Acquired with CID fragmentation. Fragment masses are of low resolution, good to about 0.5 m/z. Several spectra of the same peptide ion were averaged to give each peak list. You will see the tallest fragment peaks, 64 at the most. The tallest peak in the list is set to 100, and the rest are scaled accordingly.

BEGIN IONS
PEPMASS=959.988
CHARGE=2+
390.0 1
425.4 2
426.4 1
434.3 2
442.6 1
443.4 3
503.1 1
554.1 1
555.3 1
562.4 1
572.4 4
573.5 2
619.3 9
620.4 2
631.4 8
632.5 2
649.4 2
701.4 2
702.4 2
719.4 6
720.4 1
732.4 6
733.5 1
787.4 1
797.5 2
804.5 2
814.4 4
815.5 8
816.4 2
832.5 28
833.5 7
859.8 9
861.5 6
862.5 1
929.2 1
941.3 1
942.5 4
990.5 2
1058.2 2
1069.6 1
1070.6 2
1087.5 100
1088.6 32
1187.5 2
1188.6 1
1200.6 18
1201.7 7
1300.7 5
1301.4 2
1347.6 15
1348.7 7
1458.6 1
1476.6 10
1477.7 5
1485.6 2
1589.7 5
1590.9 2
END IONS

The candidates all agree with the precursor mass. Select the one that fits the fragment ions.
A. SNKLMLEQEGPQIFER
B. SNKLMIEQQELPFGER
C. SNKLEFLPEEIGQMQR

C, that is, SNKLEFLPEEIGQMQR.

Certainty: secure
Fragment matches:
m/z 1087.5: y9
m/z 1088.6: y9 isotope
m/z 832.5: b7
m/z 1200.6: y10
m/z 1347.6: y11
m/z 1476.6: y12
m/z 619.3: y5
m/z 859.8: y14++
m/z 815.5: b7-NH3
m/z 833.5: b7 isotope
m/z 1348.7: y11 isotope
m/z 1201.7: y10 isotope
m/z 861.5: y7
m/z 732.4: y6
m/z 719.4: b6
m/z 1477.7: y12 isotope
m/z 1300.7: b11
m/z 1589.7: y13
m/z 572.4: b5
m/z 814.4: b7-H2O
m/z 443.4: b4
m/z 701.4: b6-H2O
m/z 1187.5: b10
m/z 816.4: b7-NH3 isotope
m/z 425.4: b4-H2O
m/z 620.4: y5 isotope
m/z 573.5: b5 isotope
m/z 862.5: y7 isotope
m/z 733.5: y6 isotope
m/z 720.4: b6 isotope
m/z 1188.6: b10 isotope